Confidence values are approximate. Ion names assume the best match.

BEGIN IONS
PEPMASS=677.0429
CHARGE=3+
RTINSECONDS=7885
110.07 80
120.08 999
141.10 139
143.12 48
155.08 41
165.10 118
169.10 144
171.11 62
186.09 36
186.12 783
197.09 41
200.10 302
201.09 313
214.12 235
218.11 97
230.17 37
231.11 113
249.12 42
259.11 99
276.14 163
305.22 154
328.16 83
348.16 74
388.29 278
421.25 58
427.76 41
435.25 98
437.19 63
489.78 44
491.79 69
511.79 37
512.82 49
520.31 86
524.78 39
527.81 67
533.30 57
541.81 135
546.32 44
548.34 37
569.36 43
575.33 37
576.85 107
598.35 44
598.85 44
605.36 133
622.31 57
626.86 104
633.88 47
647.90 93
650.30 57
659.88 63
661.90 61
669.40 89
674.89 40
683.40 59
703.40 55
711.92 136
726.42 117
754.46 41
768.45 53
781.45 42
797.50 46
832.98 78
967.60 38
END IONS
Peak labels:
- y(2)+, 218.11
- b(2)+, 214.12
- b(3)+, 328.16
- b(7)+, 650.30
- b(8)++, 541.81
- b(9)++, 598.35
- b(10)++, 626.86
- b(11)++, 683.40
- b(12)++, 711.92
- b(13)++, 768.45
- b(14)++, 832.98
- y(2)-H2O+, 200.10
- y(2)-NH3+, 201.09
- y(3)-NH3+, 348.16
- b(2)-NH3+, 197.09
- b(8)-NH3++, 533.30
- b(11)-NH3++, 674.89
- b(12)-NH3++, 703.40
- a(2)+, 186.12
- a(7)+, 622.31
- int LG-CO, 143.12
- int LG, 171.11
- int NA, 186.09
- int FQ, 276.14
- imm. H, 110.07
- imm. F, 120.08
- intact tag, 305.22
- b(9)++ iso1, 598.85
Top hit: NVNAGGHK[TMTpro]LGLGLEFQA
Certainty: 99%
Precursor error: -0.4 ppm
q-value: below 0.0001
Protein: Non-selective voltage-gated ion channel VDAC1 (Vdac1, Q60932)
Species: Mus musculus
Precursor neutral mass: 2028.107 Da
Order not shown by the fragments: N1-V2, A4-H7, Q16-A17

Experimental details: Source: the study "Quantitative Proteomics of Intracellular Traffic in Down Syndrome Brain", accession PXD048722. The sample under study is from Mus musculus. Conditions of this sample: strain: Ts65Dn x B6C3F1 offspring; material: cerebral cortex synaptic fraction; extract: Triton-insoluble synaptic fraction. Protein digestion was performed with trypsin. Acquisition was done on Orbitrap Fusion.